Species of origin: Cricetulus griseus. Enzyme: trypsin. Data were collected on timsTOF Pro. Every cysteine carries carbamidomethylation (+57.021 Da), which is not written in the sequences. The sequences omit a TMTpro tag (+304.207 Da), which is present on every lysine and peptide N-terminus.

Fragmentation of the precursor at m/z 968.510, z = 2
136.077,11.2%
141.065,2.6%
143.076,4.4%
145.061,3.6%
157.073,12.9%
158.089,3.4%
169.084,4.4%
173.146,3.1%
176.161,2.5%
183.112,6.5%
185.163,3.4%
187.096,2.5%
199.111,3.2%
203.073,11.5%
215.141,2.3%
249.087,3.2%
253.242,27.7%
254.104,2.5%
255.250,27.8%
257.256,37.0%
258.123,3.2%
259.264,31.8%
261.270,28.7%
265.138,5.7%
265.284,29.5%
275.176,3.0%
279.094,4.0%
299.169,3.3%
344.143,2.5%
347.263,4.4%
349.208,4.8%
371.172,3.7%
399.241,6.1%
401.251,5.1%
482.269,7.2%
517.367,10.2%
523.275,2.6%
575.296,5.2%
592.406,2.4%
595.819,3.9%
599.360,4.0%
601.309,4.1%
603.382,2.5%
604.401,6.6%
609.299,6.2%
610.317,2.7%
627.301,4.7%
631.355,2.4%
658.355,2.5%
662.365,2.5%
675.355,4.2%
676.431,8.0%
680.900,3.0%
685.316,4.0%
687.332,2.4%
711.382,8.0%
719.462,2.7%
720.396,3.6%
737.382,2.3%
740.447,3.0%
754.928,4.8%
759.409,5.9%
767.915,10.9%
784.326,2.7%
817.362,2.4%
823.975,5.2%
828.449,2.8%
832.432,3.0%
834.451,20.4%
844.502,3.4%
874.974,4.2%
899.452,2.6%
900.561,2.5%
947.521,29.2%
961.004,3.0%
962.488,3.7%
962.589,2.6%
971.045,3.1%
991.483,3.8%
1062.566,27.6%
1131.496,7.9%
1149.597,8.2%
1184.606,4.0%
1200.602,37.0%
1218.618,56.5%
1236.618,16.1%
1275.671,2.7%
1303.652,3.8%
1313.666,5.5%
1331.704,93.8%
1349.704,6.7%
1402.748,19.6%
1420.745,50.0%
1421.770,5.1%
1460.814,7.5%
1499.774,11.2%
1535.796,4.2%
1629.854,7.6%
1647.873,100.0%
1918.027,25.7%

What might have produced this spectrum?
LVSDDLDSSLANLVGN (prob. 99%)

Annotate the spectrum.
299.169 → LAN internal
344.143 → DDL internal
517.367 → b2+
604.401 → b3+
834.451 → b5+
947.521 → b6+
1062.566 → b7+
1149.597 → b8+
1218.618 → b9-H2O+
1236.618 → b9+
1331.704 → b10-H2O+
1349.704 → b10+
1402.748 → b11-H2O+
1420.745 → b11+
1629.854 → b13-H2O+
1647.873 → b13+

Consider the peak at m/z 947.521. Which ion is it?
The peak at m/z 947.521 comes from b6+, that is, the first 6 residues (LVSDDL), charge 1+.

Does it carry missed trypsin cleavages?
No.